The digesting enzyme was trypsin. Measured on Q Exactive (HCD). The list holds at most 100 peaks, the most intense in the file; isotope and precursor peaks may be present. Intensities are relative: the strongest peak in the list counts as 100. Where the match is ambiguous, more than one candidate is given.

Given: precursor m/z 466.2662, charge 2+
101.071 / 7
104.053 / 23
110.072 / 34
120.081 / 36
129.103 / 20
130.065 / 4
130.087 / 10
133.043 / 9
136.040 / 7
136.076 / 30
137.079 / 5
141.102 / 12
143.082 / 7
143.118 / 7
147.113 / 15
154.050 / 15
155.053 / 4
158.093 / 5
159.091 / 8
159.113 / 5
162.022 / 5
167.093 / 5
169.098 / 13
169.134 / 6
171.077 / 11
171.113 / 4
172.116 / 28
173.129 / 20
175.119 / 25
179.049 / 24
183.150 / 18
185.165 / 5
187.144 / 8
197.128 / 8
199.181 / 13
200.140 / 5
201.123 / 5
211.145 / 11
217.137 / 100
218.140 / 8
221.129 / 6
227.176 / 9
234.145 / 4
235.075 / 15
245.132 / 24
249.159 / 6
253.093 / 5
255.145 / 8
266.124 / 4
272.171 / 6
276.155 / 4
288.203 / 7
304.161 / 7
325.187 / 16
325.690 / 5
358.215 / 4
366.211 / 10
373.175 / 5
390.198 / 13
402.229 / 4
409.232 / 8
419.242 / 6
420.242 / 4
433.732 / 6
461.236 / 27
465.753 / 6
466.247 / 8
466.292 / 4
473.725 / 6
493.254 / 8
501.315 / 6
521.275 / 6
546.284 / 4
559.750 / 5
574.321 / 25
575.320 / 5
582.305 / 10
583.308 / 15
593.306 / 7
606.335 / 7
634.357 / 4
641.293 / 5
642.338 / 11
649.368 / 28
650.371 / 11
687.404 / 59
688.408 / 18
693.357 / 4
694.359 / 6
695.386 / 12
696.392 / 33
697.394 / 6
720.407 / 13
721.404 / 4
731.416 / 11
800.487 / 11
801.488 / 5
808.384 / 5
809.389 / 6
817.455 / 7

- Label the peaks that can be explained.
  y1 147.113
y2 276.155
y3 390.198
y4 461.236
y5 574.321
y6 687.404
y7 800.487
b2 245.132
b3 358.215
y1-H2O 129.103
y1-NH3 130.087
y3-NH3 373.175
a2 217.137
imm. M 104.053
a2 iso1 218.140
y5 iso1 575.320
y6 iso1 688.408
y7 iso1 801.488

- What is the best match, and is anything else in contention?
  MILLANEK, probability 0.99

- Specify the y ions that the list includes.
  y1, y2, y3, y4, y5, y6 and y7.

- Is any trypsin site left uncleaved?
  No, none.

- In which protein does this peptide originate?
  tRNA-dihydrouridine(16/17) synthase [NAD(P)(+)]-like (DUS1L, A0A8V1AID9, Gallus gallus), residues 132 to 139.

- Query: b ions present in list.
  b2 and b3.